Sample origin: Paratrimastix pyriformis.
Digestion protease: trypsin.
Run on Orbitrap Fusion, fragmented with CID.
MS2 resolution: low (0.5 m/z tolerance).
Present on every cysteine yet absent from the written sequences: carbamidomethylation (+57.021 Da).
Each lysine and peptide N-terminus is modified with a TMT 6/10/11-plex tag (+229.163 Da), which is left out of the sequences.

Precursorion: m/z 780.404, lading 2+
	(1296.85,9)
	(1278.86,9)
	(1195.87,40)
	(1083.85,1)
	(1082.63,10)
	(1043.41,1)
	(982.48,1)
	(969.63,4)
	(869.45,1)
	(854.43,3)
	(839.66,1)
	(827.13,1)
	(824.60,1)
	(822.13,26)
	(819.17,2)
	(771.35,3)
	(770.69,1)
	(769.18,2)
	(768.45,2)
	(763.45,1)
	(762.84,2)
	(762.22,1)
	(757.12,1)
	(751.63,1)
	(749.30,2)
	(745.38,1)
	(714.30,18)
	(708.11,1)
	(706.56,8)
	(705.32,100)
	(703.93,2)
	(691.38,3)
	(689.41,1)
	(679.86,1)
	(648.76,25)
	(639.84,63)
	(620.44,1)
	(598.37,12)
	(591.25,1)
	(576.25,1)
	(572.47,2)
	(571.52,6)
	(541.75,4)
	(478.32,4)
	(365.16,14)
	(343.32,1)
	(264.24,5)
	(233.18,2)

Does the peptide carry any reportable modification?
No modification to report.

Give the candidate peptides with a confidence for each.
LGGYAYDLITMN (confidence 99%)

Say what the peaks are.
{"1195.87": "b9", "365.16": "y3", "1082.63": "b8", "1296.85": "b10", "1278.86": "b10-H2O", "264.24": "y2", "969.63": "b7", "478.32": "y4", "771.35": "prec-H2O 2+", "854.43": "b6", "691.38": "b5"}

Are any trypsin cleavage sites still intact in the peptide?
None.

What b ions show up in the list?
b5, b6, b7, b8, b9 and b10.

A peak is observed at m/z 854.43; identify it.
What appears at m/z 854.43 is b6, namely the first 6 residues (LGGYAY), charge 1+.

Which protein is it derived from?
ceramide glucosyltransferase (PAPYR_7177, A0ABQ8UHK1), residues 228 to 239.